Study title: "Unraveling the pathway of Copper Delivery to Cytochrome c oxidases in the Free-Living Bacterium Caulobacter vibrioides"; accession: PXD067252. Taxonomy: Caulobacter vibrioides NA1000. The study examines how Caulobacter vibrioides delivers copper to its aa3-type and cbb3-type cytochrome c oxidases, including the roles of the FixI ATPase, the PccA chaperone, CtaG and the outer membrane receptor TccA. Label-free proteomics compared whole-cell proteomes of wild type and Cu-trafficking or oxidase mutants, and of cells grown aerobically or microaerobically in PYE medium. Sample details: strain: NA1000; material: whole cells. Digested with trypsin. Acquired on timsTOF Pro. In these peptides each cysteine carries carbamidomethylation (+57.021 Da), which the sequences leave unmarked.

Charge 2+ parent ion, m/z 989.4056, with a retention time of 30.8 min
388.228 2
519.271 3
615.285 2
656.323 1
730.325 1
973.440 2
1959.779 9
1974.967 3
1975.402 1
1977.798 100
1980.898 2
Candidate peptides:
* GGVNTWDCDEMGHMNVR (prob. 0.90)
Modified residues: only the fixed ones
Chemical formula: C79H120N26O28S3
Calculated mass: 1976.7928 Da
Matched intensity: 88%
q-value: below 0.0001
Precursor neutral mass: 1976.797 Da
Residues the ladder does not order: G1-W6, C8-D9, E10-G12, N15-R17
What each peak is:
388.228 2 y_3
519.271 3 y_4
615.285 2 b_6
656.323 1 y_5
730.325 1 b_7
973.440 2 y_8
1959.779 9 n/a
1974.967 3 n/a
1975.402 1 n/a
1977.798 100 precursor
1980.898 2 n/a